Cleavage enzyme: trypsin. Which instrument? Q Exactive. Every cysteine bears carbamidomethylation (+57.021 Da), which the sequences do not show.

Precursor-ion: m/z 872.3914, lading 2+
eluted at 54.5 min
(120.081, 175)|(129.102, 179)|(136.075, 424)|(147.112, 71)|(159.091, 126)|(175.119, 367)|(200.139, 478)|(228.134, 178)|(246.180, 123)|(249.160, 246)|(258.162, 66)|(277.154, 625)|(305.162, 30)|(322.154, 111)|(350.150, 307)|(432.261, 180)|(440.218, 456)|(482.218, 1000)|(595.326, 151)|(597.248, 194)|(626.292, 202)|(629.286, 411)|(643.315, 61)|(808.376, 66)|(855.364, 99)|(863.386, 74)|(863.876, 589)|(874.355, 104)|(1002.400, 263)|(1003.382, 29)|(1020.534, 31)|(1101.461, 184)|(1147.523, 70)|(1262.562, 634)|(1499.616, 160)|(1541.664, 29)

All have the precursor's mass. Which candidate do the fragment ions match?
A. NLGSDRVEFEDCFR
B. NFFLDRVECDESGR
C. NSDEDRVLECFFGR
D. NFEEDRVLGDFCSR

A
b and y ions matched in the spectrum: 9 for A, 1 for B, 1 for C and 1 for D.

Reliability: 0.99
Explained peaks: 120.081 imm. F, 175.119 y1+, 200.139 a2+, 228.134 b2+, 305.162 y2-NH3+, 482.218 y3+, 597.248 y4+, 626.292 b6-NH3+, 629.286 y9++, 643.315 b6+, 863.386 precursor-H2O++, 863.876 precursor-NH3++, 1002.400 y7+, 1101.461 y8+, 1262.562 b11+, 1499.616 y12-NH3+